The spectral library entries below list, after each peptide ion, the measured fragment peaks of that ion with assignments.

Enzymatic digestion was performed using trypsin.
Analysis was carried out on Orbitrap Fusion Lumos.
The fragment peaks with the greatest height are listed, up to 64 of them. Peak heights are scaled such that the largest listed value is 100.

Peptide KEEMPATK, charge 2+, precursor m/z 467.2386
101.107=7% a1
104.053=5% immonium M
110.071=20%
129.091=5%
129.102=100% y1-H2O
130.086=27% y1-NH3
147.113=39% y1
158.091=4%
169.098=7% internal-PA
175.119=23%
195.113=5%
213.123=12%
221.104=15%
226.118=5%
230.150=11% a2
236.698=4%
240.097=5%
240.134=13% b2-H2O
241.117=6% b2-NH3
244.165=10%
248.160=32% y2
249.098=22%
259.091=11% internal-EE
270.144=16% internal-PAT
282.119=6%
304.160=30%
318.119=4%
319.198=9% y3
326.139=6%
335.145=7% b6-NH3^2
338.182=5%
340.128=4%
363.141=15%
370.161=9% b3-NH3
387.180=5%
390.134=4% internal-EEM
395.678=7%
398.240=11% y4-H2O
401.185=4% internal-MPAT
414.208=4%
416.250=76% y4
419.192=4%
442.229=5%
463.071=4%
474.225=9%
501.199=7% b4-NH3
518.228=16% b4
546.289=6%
547.293=26% y5
566.260=6%
571.283=40%
610.321=5%
653.289=25%
658.320=9% y6-H2O
669.294=6% b6-NH3
676.332=39% y6
685.325=7%
686.321=21% b6
711.370=4%
769.359=4% b7-H2O
770.349=4% b7-NH3
787.368=26% b7
805.375=89% y7
916.444=42%
Probability: 99%